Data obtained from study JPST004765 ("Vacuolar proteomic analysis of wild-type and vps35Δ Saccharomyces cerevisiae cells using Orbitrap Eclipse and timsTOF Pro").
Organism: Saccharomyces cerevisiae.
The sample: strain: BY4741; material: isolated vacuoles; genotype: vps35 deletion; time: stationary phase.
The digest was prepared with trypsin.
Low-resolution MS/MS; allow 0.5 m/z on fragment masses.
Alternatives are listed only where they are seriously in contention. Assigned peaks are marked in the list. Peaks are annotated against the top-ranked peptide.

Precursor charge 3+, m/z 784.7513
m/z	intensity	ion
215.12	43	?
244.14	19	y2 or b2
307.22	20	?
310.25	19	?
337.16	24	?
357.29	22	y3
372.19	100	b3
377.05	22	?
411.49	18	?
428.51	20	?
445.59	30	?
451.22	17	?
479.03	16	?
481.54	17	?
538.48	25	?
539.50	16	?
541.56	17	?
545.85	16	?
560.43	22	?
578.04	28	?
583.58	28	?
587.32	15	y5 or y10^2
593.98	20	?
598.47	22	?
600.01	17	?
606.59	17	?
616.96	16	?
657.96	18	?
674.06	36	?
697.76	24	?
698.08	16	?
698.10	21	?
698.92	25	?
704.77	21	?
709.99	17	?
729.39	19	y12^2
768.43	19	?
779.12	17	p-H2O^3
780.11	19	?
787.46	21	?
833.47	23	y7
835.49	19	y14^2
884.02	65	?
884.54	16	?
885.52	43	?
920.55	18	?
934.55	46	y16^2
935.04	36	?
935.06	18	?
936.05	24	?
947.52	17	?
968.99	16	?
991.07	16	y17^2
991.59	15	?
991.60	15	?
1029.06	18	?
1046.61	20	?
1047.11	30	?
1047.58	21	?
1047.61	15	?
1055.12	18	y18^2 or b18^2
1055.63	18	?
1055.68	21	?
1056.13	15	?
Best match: NEQITPVIFHNLIMDMVLPK (99%)
Modifications: none
Formula: C107H174N26O29S2
Calculated monoisotopic mass: 2351.2381 Da
Precursor mass error: -2.6 ppm
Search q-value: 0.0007
From protein: Vacuolar v-SNARE NYV1 (NYV1, Q12255)
Position in protein: 38-57
Taxon: Saccharomyces cerevisiae
Measured neutral mass: 2351.232 Da